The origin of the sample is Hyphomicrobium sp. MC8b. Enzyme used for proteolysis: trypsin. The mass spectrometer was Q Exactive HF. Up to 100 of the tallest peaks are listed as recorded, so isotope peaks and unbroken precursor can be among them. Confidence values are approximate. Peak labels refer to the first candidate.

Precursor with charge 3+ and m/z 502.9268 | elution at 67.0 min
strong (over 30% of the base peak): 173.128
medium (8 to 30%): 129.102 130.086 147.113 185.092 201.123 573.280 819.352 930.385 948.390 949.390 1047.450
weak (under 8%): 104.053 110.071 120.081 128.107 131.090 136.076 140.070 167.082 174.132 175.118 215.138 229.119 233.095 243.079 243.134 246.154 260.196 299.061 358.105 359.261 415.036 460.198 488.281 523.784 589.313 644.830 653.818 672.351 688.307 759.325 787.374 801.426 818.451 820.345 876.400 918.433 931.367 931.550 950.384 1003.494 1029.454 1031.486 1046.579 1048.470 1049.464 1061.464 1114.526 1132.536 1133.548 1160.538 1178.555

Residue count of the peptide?
The peptide is 13 residues long.

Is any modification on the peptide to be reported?
Negative.

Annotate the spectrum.
y1 +K 147.113, y2 +L 260.196, y3 +V 359.261, y7 818.451, y8 +I 931.550, y9 +D 1046.579, y9^2+ 523.784, y10^2+ +M 589.313, y11^2+ +E 653.818, b2 +SL 201.123, b7 820.345, y1-18 129.102, y1-17 130.086, y7-17 801.426, y11-18^2+ 644.830, a2 173.128, internal LE-28 215.138, internal DI 229.119, internal LE 243.134, internal MRGD 460.198, imm(M) 104.053, y1-17 iso1 131.090, a2 iso1 174.132

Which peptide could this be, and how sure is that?
SLEMDIMRGDVLK (99%)

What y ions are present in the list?
y1, y2, y3, y7, y8, y9, y10 and y11.